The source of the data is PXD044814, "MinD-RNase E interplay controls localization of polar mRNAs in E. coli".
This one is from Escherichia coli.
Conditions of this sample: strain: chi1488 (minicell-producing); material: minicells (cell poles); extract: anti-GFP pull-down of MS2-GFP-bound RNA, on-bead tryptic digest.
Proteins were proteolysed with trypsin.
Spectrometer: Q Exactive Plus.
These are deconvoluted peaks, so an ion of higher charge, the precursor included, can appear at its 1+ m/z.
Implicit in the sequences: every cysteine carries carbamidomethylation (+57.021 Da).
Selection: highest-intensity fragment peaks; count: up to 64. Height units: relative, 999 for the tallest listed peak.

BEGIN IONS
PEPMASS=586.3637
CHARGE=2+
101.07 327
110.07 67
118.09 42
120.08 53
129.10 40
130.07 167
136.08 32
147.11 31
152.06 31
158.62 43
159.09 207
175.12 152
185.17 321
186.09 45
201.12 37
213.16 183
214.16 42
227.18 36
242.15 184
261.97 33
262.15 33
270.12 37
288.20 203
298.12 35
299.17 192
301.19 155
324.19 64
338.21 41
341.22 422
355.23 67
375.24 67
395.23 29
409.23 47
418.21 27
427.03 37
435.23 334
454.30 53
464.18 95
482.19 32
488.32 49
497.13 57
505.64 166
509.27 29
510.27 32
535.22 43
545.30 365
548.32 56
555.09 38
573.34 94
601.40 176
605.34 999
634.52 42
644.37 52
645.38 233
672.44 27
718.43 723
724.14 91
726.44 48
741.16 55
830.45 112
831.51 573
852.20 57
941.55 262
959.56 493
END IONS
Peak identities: y1 +R = 175.12; y3 +PY = 435.23; y4 +L = 548.32; y5 +G = 605.34; y6 +L = 718.43; y7 +L = 831.51; y8 +Q = 959.56; b2 +VL = 213.16; b3 +Q = 341.22; b4 +L = 454.30; y3-NH3 = 418.21; b3-NH3 = 324.19; a2 = 185.17; internal LQ-CO = 214.16; internal LL = 227.18; internal LQ = 242.15; internal LQL = 355.23; immonium Q = 101.07; immonium Y = 136.08
Candidates, best first:
* VLQLLGLPYR (confident, 99%)
Modified residues: none
Molecular formula: C56H94N14O13
Calculated mass: 1170.7125 Da
Bond coverage: 7 of 9
Source protein: Serine--tRNA ligase (serS, P0A8L3)
Position in protein: 315-324
Order not shown by the fragments: V1-L2, P8-Y9